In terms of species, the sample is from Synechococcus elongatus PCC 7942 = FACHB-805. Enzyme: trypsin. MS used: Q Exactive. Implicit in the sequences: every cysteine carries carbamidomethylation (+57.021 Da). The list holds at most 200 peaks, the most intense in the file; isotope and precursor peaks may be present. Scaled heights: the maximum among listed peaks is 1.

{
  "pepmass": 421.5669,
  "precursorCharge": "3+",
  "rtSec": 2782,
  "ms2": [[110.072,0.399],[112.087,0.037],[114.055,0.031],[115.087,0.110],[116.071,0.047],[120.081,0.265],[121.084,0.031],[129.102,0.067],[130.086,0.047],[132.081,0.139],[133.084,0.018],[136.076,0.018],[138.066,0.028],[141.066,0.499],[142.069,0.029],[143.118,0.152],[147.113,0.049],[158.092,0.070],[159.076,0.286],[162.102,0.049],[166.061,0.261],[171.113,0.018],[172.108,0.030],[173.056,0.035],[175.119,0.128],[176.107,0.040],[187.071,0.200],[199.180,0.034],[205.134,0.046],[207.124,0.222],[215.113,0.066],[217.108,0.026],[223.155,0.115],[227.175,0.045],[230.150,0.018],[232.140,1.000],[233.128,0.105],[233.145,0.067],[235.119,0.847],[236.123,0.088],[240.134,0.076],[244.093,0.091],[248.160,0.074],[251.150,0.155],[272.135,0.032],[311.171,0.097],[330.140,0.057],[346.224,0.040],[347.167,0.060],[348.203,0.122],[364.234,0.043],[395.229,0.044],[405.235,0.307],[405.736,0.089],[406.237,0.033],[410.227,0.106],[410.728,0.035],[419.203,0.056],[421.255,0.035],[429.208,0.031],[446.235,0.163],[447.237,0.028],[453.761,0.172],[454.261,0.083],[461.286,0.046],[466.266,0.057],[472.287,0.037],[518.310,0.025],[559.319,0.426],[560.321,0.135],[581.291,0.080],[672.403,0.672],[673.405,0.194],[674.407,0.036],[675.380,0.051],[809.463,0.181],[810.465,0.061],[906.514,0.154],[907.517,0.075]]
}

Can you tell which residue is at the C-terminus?
Arginine, symbol R.

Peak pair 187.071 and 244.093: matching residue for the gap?
A difference of 57.022 is observed; it matches glycine (G), residue mass 57.021.

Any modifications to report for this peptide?
No.

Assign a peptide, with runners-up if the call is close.
ADGLPHLIVDGR
Confidence in the match: almost certain, 99%

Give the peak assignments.
imm(H) 110.072 | imm(R-NH3) 112.087 | int GL-CO 143.118 | y1-NH3+ 158.092 | a2+ 159.076 | int GL 171.113 | int DG 173.056 | y1+ 175.119 | b2+ 187.071 | int LI-CO 199.180 | int PH-CO 207.124 | y2-NH3+ 215.113 | int HL-CO 223.155 | int LI 227.175 | y2+ 232.140 | y2+ isotope 233.145 | int PH 235.119 | int PH isotope 236.123 | b3+ 244.093 | int HL 251.150 | y3-NH3+ 330.140 | y3+ 347.167 | int LPH 348.203 | int HLI 364.234 | y7++ 405.235 | y7++ isotope 405.736 | y7++ 2nd isotope 406.237 | y4-NH3+ 429.208 | y4+ 446.235 | y4+ isotope 447.237 | y8++ 453.761 | y8++ isotope 454.261 | int LPHL 461.286 | y5+ 559.319 | y5+ isotope 560.321 | y6+ 672.403 | y6+ isotope 673.405 | y6+ 2nd isotope 674.407 | int PHLIVD 675.380 | y7+ 809.463 | y7+ isotope 810.465 | y8+ 906.514 | y8+ isotope 907.517

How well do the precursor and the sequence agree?
Theoretical m/z = 421.5666, thus error = +0.8 ppm.

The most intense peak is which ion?
m/z: 232.140 | Ion: y2+ | Description: the last 2 residues (GR), charge 1+

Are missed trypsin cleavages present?
No missed cleavages.

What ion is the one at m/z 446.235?
Identity of m/z 446.235: y4+ - the last 4 residues (VDGR), charge 1+.